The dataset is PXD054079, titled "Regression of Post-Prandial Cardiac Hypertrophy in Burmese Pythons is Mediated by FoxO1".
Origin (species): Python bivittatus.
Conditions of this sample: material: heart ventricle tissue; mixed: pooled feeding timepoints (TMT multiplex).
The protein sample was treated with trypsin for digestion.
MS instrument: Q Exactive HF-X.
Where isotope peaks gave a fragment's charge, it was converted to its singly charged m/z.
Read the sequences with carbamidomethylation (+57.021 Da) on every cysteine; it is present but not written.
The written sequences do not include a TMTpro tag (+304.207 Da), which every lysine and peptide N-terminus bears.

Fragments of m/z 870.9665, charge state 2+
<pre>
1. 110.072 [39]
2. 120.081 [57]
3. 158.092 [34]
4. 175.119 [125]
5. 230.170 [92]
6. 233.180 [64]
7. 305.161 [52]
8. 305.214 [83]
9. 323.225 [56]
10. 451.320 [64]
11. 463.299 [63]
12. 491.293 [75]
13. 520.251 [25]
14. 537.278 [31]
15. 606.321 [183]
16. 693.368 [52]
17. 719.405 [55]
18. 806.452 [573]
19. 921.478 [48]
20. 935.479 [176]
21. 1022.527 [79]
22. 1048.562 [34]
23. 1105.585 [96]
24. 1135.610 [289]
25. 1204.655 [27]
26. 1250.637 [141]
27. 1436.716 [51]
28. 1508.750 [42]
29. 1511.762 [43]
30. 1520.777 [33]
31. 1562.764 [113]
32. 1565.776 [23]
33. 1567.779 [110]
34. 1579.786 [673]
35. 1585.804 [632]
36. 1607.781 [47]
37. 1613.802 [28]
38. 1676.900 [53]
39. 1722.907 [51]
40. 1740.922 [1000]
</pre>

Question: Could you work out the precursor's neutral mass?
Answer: It comes to 1739.918 Da, via (m/z − 1.00728) × 2.

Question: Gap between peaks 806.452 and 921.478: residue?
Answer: Difference 115.026, in line with aspartate (D) (residue mass 115.027).

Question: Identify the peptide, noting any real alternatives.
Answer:
- WDITDLGVSQFR (99%)

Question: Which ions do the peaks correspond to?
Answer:
- 120.081: imm F
- 158.092: y(1)-NH3
- 175.119: y(1)
- 305.161: y(2)-NH3
- 305.214: intact tag
- 463.299: a(1)
- 491.293: b(1)
- 520.251: y(4)-NH3
- 537.278: y(4)
- 606.321: b(2)
- 693.368: y(6)
- 719.405: b(3)
- 806.452: y(7)
- 921.478: y(8)
- 935.479: b(5)
- 1022.527: y(9)
- 1048.562: b(6)
- 1105.585: b(7)
- 1135.610: y(10)
- 1204.655: b(8)
- 1250.637: y(11)
- 1740.922: precursor

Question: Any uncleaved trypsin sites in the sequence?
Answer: Count: 0.

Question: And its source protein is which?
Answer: Collagen alpha-1(XIV) chain (COL14A1, A0A9F2R2P9), residues 766 to 777.